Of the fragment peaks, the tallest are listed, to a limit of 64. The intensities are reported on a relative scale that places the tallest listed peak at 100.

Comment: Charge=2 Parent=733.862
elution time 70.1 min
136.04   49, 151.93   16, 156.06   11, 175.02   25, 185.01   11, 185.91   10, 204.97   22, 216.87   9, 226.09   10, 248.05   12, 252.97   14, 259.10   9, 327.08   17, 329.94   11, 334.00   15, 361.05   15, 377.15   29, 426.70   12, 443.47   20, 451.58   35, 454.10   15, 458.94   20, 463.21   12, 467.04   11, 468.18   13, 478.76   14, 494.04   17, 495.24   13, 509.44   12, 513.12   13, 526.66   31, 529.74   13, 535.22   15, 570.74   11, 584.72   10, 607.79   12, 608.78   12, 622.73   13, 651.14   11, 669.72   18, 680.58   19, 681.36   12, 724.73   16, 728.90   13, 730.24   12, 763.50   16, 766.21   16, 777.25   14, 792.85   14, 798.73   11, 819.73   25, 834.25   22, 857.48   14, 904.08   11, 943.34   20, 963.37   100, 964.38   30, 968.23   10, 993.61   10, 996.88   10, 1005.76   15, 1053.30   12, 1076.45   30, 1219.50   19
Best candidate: SVM(+15.99)GIEGSEALTTR 0.99
Formula: C59H103N17O24S
Calculated mass: 1465.7083 Da
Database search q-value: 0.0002
Protein match: 23S rRNA (uracil(1939)-C(5))-methyltransferase RlmD (rlmD, Q0K956)
Protein positions: 310-323
Measured neutral mass: 1465.709 Da
Residues whose order the peaks leave open: S1-M3, G7-L11
Peak identities:
ion	m/z
y9	963.37
y10	1076.45
y9+i	964.38
y3	377.15
y1	175.02
y8	834.25
parent-H2O^2	724.73
b3	334.00
b8 or y7	777.25
y2-NH3	259.10

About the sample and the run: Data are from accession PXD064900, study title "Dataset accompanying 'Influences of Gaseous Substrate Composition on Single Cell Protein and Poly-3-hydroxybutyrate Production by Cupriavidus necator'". Sample origin: Cupriavidus necator H16. Digested with trypsin. Acquisition instrument: Orbitrap Fusion Lumos. Fragment tolerance: 0.5 m/z.